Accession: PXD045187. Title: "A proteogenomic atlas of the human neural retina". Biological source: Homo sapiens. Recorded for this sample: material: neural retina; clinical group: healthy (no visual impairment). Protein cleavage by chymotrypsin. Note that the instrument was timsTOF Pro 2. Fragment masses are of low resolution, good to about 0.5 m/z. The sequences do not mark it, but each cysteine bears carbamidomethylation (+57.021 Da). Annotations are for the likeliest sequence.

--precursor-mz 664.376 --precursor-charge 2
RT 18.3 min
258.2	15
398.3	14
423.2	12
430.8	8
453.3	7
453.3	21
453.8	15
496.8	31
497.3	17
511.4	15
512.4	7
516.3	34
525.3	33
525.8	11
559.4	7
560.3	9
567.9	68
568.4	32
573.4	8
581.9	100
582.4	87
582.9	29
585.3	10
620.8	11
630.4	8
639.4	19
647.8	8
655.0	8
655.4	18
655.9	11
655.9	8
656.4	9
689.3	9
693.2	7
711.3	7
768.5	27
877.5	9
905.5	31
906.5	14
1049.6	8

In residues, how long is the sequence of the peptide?
The peptide has 11 residues.

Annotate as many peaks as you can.
423.2 y4
560.3 y5 +H
689.3 y6 +E
398.3 b3 +KRL
511.4 b4 +L
639.4 b5 +Q
768.5 b6 +E
905.5 b7 +H
453.3 b7(2+)
496.8 b8(2+) +S
1049.6 b9 +G
525.3 b9(2+)
581.9 b10(2+) +I
877.5 a7
655.4 parent-H2O(2+)
906.5 b7+i

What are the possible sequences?
KRLLQEHSGIF
Chance of being right: 99%